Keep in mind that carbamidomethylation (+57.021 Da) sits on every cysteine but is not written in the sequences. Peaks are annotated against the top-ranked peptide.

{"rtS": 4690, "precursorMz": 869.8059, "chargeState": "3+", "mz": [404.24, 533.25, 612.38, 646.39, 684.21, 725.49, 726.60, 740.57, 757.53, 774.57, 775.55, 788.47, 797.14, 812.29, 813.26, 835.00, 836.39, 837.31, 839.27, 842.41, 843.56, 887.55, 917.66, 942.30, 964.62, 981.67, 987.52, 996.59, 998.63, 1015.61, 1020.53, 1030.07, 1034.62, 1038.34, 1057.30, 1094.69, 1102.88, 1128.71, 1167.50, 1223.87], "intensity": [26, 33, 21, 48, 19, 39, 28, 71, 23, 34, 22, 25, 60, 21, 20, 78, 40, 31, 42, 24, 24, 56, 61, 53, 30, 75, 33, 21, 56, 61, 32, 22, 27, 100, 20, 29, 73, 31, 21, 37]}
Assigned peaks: y(3) +EQK at 404.24, y(4) +E at 533.25, y(5) +L at 646.39, y(6) +Q at 774.57, y(7) +L at 887.55, y(8) +Q at 1015.61, y(9) +L at 1128.71, y(12) 2+ +Q[Deamidated]QQ at 757.53, y(15) 2+ +QQL at 942.30, y(16) 2+ +I at 998.63, b(5) at 612.38, b(6) +I at 725.49, b(9) +QQL at 1094.69, b(10) +Q[Deamidated] at 1223.87, b(12) 2+ +QQ at 740.57, b(13) 2+ +L at 797.14, b(15) 2+ +QL at 917.66, b(17) 2+ +QL at 1038.34, b(18) 2+ +E at 1102.88, b(19) 2+ +E at 1167.50, b(8)-NH3 at 964.62, b(16) 2+ or b(8) at 981.67, y(6) iso1 at 775.55
Rank 1: LQLEQIQQLQ[Deamidated]QQLQLQLEEQK
Posterior probability: 0.50
Also possible: LQLEQIQQLQQ[Deamidated]QLQLQLEEQK (0.15); LQLEQIQQLQQQ[Deamidated]LQLQLEEQK (0.10); LQLEQIQQ[Deamidated]LQQQLQLQLEEQK (0.10); none of these (0.15)
The site of the modification is ambiguous.
Protein match: Protein bassoon (Bsn, O88737); Protein positions: 2458-2478; Species: Mus musculus; Observed mass: 2606.396 Da

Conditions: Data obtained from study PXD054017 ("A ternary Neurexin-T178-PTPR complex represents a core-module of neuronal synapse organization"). The study's record names Mus musculus and Rattus norvegicus. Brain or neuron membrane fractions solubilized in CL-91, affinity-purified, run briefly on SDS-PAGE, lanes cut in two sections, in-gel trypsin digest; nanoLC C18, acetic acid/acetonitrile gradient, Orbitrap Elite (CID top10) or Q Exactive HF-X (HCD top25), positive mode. Conditions of this sample: material: brain membrane fraction; treatment: affinity purification with anti-RTN4R; method: Orbitrap Elite, CID top10. Enzymatic digestion was performed using trypsin. Fragment tolerance: 0.5 m/z.